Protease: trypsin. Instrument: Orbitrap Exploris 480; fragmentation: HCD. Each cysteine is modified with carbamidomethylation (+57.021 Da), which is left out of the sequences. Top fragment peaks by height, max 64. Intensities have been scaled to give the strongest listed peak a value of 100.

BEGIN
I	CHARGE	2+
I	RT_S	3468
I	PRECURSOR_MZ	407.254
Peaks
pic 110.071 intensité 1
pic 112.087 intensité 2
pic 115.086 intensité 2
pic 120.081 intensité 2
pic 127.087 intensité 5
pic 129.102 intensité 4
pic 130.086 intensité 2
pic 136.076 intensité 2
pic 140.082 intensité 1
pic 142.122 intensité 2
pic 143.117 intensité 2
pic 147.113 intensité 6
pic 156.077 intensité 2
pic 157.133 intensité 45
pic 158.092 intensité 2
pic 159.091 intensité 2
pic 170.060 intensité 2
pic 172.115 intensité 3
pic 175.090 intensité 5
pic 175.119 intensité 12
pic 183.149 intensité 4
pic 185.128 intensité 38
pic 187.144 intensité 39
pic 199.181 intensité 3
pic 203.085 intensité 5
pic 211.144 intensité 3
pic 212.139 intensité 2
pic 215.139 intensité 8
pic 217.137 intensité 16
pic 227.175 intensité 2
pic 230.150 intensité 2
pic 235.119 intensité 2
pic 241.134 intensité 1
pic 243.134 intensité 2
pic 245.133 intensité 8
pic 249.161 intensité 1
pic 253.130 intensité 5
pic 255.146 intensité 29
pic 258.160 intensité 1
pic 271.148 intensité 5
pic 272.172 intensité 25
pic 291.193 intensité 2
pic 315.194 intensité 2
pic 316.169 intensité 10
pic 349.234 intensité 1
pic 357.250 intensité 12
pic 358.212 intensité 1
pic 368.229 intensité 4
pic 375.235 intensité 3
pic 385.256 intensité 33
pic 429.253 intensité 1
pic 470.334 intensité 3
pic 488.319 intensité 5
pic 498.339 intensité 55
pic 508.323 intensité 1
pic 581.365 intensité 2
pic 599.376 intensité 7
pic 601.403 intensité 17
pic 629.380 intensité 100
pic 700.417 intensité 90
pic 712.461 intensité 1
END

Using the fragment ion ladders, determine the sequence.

Precursor neutral mass is 812.493 Da (m/z 407.254, charge state 2+).

Series: y; read from: C-terminus; start: water plus a proton (19.018):
y1 175.119: +156.101 = R
y2 272.172: +97.053 = P
y3 385.256: +113.084 = L/I
y4 498.339: +113.083 = L/I
y5 629.380: +131.041 = M
y6 700.417: +71.037 = A
Last y ion to MH+: 113.08 = L/I

With a proton (1.007) as the starting point, the b ladder from the N-terminus reads:
b2 185.128: +184.121 = possibly A + L/I (order not shown)
b3 316.169: +131.041 = M
b4 429.253: +113.084 = L/I
From: last b ion; to: whole peptide (MH+ - H2O); difference: 366.24 = residues not identified by this step

The matching sequence is IAMIIPR, which has a calculated mass of 812.494 Da. The steps do not tell L from I, so the letters chosen there are not shown by the ladders.

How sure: almost certain, 99%
Annotated peaks: 112.087 is imm(R-NH3), 157.133 is a2, 158.092 is y1-NH3, 175.090 is internal AM-CO, 175.119 is y1, 183.149 is internal IP-CO, 185.128 is b2, 199.181 is internal II-CO, 203.085 is internal AM, 211.144 is internal IP, 217.137 is internal MI-CO, 227.175 is internal II, 245.133 is internal MI, 255.146 is y2-NH3, 272.172 is y2, 315.194 is y5++, 316.169 is b3, 368.229 is y3-NH3, 385.256 is y3, 429.253 is b4, 498.339 is y4, 629.380 is y5, 700.417 is y6